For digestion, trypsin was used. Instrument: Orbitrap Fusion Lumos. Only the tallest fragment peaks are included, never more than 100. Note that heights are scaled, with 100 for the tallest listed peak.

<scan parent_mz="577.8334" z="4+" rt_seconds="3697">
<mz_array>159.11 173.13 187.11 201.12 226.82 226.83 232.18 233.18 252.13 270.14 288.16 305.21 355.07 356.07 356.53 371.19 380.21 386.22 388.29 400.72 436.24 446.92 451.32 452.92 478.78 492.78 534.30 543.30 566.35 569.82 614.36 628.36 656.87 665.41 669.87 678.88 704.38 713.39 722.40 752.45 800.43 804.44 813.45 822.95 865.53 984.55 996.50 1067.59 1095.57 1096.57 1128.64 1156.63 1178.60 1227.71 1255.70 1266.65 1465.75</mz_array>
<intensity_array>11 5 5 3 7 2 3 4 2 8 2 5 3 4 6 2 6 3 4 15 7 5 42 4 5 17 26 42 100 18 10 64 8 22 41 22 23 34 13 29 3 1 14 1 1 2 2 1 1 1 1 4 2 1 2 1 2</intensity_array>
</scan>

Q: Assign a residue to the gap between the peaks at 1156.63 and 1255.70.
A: Measured gap 99.07 versus residue mass 99.07: a match to valine (V).

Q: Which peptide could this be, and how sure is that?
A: (tmtpro)-RSHDALTAVTSLSVDK(tmtpro)
Probability: 0.99

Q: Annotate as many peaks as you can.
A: 159.11 -> internal SV-28, 173.13 -> internal VT-28, 187.11 -> internal SV, 201.12 -> internal VT, 270.14 -> internal VTS-18, 288.16 -> internal VTS, 305.21 -> tag ion, 386.22 -> b8^3+, 400.72 -> b4^2+, 436.24 -> b5^2+, 451.32 -> y1, 452.92 -> b10^3+, 492.78 -> b6^2+, 534.30 -> b7-18^2+, 543.30 -> b7^2+, 566.35 -> y2, 569.82 -> b8-18^2+, 628.36 -> b9^2+, 665.41 -> y3, 669.87 -> b10-18^2+, 678.88 -> b10^2+, 713.39 -> b11-18^2+, 722.40 -> b11^2+, 752.45 -> y4, 800.43 -> b4, 813.45 -> b13-18^2+, 865.53 -> y5, 984.55 -> b6, 1067.59 -> b7-18, 1128.64 -> a8, 1156.63 -> b8, 1227.71 -> a9, 1255.70 -> b9

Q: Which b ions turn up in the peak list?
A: b4, b5, b6, b7, b8, b9, b10 and b11.